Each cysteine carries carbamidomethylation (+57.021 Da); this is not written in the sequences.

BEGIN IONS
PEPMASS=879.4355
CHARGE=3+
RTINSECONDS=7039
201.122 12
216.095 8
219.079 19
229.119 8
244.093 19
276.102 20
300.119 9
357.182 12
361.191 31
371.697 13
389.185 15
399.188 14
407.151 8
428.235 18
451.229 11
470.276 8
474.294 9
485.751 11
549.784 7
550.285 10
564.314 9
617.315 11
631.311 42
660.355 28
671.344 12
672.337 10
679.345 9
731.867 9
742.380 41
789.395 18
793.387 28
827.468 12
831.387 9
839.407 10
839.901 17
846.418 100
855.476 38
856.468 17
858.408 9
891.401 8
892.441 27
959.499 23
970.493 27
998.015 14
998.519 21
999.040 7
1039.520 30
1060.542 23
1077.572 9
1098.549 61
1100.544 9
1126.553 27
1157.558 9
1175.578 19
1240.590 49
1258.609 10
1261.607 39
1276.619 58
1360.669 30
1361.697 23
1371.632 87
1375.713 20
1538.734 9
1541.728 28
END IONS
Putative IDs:
1. RAEISNAIDQYVTDTIGEGEDLVK - almost certain
Mods: none
Formula: C112H182N30O43
Monoisotopic mass: 2635.2977 Da
Error: -4.9 ppm
Cleavages seen: 17 of 23
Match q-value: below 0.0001
From protein: Bifunctional purine biosynthesis protein ATIC (Atic, G3I1V4)
Protein positions: 484-507
Species: Cricetulus griseus
Stretches of unproven order: A2-E3, S5-N6, G19-E20, D21-K24
Annotation:
m/z 474.294: y4
m/z 660.355: y6
m/z 789.395: y7
m/z 846.418: y8
m/z 959.499: y9
m/z 1060.542: y10
m/z 1175.578: y11
m/z 1276.619: y12
m/z 1375.713: y13
m/z 1538.734: y14
m/z 1240.590: y23++
m/z 357.182: b3
m/z 470.276: b4
m/z 671.344: b6
m/z 742.380: b7
m/z 371.697: b7++
m/z 855.476: b8
m/z 428.235: b8++
m/z 970.493: b9
m/z 485.751: b9++
m/z 1098.549: b10
m/z 549.784: b10++
m/z 1261.607: b11
m/z 631.311: b11++
m/z 1360.669: b12
m/z 839.407: b15++
m/z 1157.558: y11-H2O
m/z 1258.609: y12-H2O
m/z 679.345: y13-H2O++
m/z 672.337: b12-NH3++
m/z 827.468: a8
m/z 201.122: internal-IS
m/z 229.119: internal-ID
m/z 244.093: internal-DQ
m/z 407.151: internal-DQY
m/z 550.285: b10++ isotope
m/z 839.901: b15++ isotope

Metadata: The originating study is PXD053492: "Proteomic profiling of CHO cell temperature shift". The analysed material came from Cricetulus griseus. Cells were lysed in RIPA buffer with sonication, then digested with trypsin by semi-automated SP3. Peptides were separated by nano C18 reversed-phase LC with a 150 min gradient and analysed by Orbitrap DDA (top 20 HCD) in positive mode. Conditions of this sample: strain: CHO-K1 (monoclonal antibody producing); material: cells; medium: SFM-II; treatment: 37 °C (no shift). Proteins were subjected to digestion with trypsin. Run on Orbitrap Eclipse, fragmented with HCD.